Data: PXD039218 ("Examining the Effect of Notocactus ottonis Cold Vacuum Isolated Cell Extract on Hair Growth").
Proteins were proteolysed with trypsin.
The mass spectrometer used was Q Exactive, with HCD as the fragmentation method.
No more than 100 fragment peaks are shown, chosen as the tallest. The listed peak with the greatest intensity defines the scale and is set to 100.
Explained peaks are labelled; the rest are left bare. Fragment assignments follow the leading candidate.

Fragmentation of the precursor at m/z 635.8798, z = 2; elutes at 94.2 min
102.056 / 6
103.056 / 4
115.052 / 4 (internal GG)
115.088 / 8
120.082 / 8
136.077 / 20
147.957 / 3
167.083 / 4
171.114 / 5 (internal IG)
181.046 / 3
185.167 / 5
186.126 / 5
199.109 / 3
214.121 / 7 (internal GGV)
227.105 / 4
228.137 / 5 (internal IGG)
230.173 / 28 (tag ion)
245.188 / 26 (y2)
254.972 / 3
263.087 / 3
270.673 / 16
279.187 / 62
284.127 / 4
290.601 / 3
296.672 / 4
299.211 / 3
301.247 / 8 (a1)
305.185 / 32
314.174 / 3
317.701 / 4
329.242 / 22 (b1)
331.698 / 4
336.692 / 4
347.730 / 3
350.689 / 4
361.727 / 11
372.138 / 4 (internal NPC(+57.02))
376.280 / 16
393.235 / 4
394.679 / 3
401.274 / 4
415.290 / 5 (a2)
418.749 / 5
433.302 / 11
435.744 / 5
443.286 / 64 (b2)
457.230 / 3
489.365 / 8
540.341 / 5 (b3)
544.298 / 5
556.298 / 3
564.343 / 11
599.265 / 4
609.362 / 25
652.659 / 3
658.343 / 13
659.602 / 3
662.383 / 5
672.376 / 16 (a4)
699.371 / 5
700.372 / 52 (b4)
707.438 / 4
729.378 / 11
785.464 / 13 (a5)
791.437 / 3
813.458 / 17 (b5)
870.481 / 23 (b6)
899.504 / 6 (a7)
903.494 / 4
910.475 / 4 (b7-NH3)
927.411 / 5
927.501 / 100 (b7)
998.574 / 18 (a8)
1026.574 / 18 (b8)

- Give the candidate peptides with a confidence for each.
  (+229.16)-VNPC(+57.02)IGGVIL, firm, 99%

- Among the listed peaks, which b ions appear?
  b1, b2, b3, b4, b5, b6, b7 and b8.

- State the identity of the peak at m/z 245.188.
  m/z 245.188 is assigned as y2, that is, the last 2 residues (IL), charge 1+.